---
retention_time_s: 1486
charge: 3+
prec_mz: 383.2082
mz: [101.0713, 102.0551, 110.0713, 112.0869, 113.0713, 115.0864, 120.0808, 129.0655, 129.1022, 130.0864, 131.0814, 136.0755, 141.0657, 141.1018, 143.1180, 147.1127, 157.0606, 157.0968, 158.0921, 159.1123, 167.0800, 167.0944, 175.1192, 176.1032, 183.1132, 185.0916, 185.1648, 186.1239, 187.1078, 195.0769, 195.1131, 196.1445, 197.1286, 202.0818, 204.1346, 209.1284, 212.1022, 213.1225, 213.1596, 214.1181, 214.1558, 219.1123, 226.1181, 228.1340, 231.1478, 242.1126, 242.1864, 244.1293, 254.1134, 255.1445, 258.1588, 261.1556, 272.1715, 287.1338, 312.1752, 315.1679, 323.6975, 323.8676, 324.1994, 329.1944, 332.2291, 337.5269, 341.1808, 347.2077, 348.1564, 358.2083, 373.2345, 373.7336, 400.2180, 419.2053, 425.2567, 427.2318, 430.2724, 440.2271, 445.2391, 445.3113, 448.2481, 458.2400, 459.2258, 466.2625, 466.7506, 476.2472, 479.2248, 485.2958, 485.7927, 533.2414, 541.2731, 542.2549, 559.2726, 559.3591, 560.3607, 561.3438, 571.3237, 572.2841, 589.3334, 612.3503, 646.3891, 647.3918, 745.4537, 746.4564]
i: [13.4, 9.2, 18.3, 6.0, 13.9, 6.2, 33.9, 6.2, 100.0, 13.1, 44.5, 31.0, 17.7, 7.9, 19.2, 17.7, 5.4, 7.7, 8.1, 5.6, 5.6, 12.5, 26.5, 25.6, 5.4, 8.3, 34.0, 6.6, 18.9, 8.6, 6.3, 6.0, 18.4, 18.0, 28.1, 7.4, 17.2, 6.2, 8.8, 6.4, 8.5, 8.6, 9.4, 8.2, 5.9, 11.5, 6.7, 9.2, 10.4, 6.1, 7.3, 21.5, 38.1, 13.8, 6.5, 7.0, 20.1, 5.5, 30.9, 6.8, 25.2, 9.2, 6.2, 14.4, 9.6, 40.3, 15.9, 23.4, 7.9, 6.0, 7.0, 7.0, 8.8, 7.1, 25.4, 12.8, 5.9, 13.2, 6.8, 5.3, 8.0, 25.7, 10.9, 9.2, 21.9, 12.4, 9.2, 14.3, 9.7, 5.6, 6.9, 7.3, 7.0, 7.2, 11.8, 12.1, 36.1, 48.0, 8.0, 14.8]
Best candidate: KFAELNSPNK (0.99)
Modifications: none | Elemental formula: C51H82N14O16 | Error: -0.5 ppm | Share of listed intensity explained: 32% | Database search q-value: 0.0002 | Neutral mass: 1146.603 Da
Assigned peaks: 102.06 Imm-E, 120.08 Imm-F, 129.10 y_1-H2O, 130.09 y_1-NH3, 131.08 y_2++, 147.11 y_1, 214.12 y_4-H2O++, 244.13 y_2-NH3, 258.16 b_2-H2O, 261.16 y_2, 315.17 int. LNS, 329.19 b_3-H2O, 341.18 y_3-NH3, 347.21 b_3, 348.16 int. FAE, 358.21 y_3, 427.23 y_4-H2O, 445.24 y_4, 458.24 b_4-H2O, 459.23 b_4-NH3, 476.25 b_4, 541.27 y_5-H2O, 542.25 y_5-NH3, 571.32 b_5-H2O, 589.33 b_5

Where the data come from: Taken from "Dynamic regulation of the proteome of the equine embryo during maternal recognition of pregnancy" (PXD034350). This one is from Equus caballus. Sample details: material: embryo (conceptus). The protease here was trypsin. Fragmentation: HCD; instrument: Q Exactive HF.